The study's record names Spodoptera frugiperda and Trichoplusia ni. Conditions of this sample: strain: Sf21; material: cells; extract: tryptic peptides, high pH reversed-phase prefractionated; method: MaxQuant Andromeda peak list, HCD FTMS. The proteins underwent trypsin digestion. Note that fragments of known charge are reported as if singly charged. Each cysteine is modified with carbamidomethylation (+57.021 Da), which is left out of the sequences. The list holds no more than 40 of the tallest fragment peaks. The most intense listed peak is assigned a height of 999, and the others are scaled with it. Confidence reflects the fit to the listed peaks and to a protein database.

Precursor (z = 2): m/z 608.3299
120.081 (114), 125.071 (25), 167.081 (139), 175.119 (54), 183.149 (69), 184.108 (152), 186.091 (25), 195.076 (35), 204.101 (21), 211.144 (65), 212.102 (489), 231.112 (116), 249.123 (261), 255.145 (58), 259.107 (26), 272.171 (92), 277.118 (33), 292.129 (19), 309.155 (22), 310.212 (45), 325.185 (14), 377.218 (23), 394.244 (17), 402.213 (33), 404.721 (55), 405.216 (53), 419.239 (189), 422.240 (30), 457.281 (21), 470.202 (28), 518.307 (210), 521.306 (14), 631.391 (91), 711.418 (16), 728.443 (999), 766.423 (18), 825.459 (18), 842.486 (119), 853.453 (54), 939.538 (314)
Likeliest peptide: EFPNPLVFPR
Estimated confidence: almost certain, 99%
Not ruled out: none in contention
Modifications: none
Chemical formula: C59H86N14O14
Explained intensity: 86%
Observed mass: 1214.645 Da
Residues whose order the peaks leave open: E1-F2
Labelled peaks:
728.443 → y6
212.102 → int PN
939.538 → y8
249.123 → a2
518.307 → y4
419.239 → y3
184.108 → int PN-CO
842.486 → y7
120.081 → immonium F
272.171 → y2
631.391 → y5
183.149 → int PL-CO
211.144 → int PL
255.145 → y2-NH3
175.119 → y1
310.212 → int PLV
277.118 → b2
402.213 → y3-NH3
422.240 → int PNPL
470.202 → b4-H2O
259.107 → b2-H2O
309.155 → int PNP
457.281 → int PLVF
825.459 → y7-NH3
711.418 → y6-NH3
325.185 → int NPL
521.306 → int PNPLV